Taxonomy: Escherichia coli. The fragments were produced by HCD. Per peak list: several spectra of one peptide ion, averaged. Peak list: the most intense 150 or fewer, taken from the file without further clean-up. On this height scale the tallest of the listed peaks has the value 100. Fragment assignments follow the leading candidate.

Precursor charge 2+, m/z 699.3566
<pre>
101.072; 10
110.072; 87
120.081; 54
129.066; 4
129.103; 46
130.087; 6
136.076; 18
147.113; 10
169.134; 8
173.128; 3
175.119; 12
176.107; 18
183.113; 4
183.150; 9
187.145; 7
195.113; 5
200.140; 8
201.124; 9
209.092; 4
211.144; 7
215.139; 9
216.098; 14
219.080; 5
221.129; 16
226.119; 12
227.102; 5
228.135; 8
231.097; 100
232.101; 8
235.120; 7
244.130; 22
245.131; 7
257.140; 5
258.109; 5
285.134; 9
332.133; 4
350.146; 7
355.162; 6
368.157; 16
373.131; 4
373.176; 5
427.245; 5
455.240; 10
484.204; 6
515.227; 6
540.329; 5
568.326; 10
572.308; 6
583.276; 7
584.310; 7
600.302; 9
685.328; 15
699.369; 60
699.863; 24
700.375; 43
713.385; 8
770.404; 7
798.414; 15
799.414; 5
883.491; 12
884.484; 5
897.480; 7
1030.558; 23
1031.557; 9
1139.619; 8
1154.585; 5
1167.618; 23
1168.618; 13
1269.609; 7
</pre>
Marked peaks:
231.097  y2 +PD
368.157  y3 +H
515.227  y4 +F
685.328  y6 +GI
798.414  y7 +I
897.480  y8 +V
1154.585  y10 +EQ
1269.609  y11 +D
244.130  b2 +KD
373.176  b3 +E
600.302  b5 +QV
713.385  b6 +I
770.404  b7 +G
883.491  b8 +I
1030.558  b9 +F
1167.618  b10 +H
584.310  b10 2+
350.146  y3-H2O
226.119  b2-H2O
227.102  b2-NH3
355.162  b3-H2O
484.204  b4-NH3
583.276  b5-NH3
572.308  a5
1139.619  a10
200.140  int(QV-CO)
228.135  int(QV)
235.120  int(HP)
257.140  int(FH-CO)
258.109  int(EQ)
285.134  int(FH)
373.131  int(DEQ)
455.240  int(GIFH)
101.072  imm(Q)
110.072  imm(H)
120.081  imm(F)
232.101  y2 13C
245.131  b2 13C
799.414  y7 13C
884.484  b8 13C
1031.557  b9 13C
1168.618  b10 13C
Proposed peptide: KDEQVIGIFHPD
Conf.: 99%
Formula: C63H96N16O20
Intensity explained: 62%
Source protein: Uncharacterized protein YheV (yheV, P0ADW8)